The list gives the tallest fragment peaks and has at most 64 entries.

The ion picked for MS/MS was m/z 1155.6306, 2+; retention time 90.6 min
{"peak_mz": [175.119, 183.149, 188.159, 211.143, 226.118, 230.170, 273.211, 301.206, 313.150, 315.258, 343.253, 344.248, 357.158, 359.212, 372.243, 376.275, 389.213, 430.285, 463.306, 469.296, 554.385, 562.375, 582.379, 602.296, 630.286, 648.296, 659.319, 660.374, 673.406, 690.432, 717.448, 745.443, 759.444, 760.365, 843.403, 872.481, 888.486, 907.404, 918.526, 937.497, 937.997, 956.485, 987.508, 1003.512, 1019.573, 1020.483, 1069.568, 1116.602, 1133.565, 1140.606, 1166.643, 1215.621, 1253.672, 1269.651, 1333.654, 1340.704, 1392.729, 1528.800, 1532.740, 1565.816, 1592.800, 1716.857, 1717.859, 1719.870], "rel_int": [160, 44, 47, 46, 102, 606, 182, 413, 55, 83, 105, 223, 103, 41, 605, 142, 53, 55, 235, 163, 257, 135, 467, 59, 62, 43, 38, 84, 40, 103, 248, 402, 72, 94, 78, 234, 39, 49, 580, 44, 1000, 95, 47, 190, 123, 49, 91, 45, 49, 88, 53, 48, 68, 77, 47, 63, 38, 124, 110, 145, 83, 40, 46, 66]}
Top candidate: (+229.16)-AAPIYPQSSFTPMQVSK(+229.16) - 99%
Mods: a TMT 6/10/11-plex tag on the N-terminus and a TMT 6/10/11-plex tag on K17; Elemental formula: C100[13C]8H170N22[15N]2O29S; Theoretical neutral mass: 2309.2495 Da; Precursor mass error: -1.2 ppm; Matched intensity: 61%; Species: Drosophila melanogaster
Annotation: 183.149 internal PI-CO, 211.143 internal PI, 226.118 internal PQ, 230.170 intact tag, 273.211 a1, 301.206 b1, 313.150 internal PQS, 344.248 a2, 357.158 internal PMQ, 372.243 b2, 376.275 y1, 463.306 y2, 469.296 b3, 554.385 a4, 562.375 y3, 582.379 b4, 648.296 internal PQSSFT, 673.406 y4-NH3, 690.432 y4, 717.448 a5, 745.443 b5, 918.526 y6, 1019.573 y7, 1166.643 y8, 1253.672 y9, 1340.704 y10, 1392.729 b11, 1565.816 y12

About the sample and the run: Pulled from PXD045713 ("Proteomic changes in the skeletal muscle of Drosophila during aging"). Source organism: Drosophila melanogaster. Sample conditions: run type: fraction series; strain: w1118; material: thorax (skeletal muscle), male; mixed conditions: age 1 week and 8 weeks; fraction: 3. Digestion of the proteins employed trypsin. The spectra come from Orbitrap Fusion, and fragmentation was by HCD.